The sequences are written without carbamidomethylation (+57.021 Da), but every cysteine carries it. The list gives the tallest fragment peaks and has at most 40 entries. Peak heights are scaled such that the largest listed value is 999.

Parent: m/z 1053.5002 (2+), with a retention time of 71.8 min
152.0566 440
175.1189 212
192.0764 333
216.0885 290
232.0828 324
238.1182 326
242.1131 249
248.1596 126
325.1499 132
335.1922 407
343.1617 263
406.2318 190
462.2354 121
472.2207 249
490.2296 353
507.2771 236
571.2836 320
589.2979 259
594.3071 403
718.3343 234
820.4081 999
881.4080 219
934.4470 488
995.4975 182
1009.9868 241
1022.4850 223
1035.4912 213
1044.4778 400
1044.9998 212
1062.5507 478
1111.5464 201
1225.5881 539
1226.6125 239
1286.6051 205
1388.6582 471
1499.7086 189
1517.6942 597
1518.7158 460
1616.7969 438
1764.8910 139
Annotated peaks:
y2	248.1596
y3	335.1922
y4	406.2318
y5	507.2771
y6	594.3071
y8	820.4081
y9	934.4470
y10	1062.5507
y11	1225.5881
y12	1388.6582
y13	1517.6942
y14	1616.7969
y18 2+	1009.9868
b3	242.1131
b4	343.1617
b5	490.2296
b6	589.2979
b7	718.3343
b8	881.4080
b9	1044.4778
b11	1286.6051
y13-H2O	1499.7086
b4-H2O	325.1499
b5-H2O	472.2207
b6-H2O	571.2836
a5	462.2354
precursor-NH3 2+	1044.9998
First choice: SPGTFVEYYKNPESTASTK
Confidence: confident
Error: -4.5 ppm
Protein: AMP-binding enzyme (SPO3296, Q5LNB6)
Location: 428-446
Species: Ruegeria pomeroyi
Residues the ladder does not order: P2-G3, P12-E13, T18-K19

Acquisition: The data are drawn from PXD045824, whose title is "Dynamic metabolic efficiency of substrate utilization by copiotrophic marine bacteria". Species in the dataset: Alteromonas macleodii and Ruegeria pomeroyi DSS-3. Sample details: strain: DSS-3; material: cells; medium: glucose + acetate. The enzyme used for digestion was trypsin. Measurements were performed with Orbitrap Fusion as the instrument.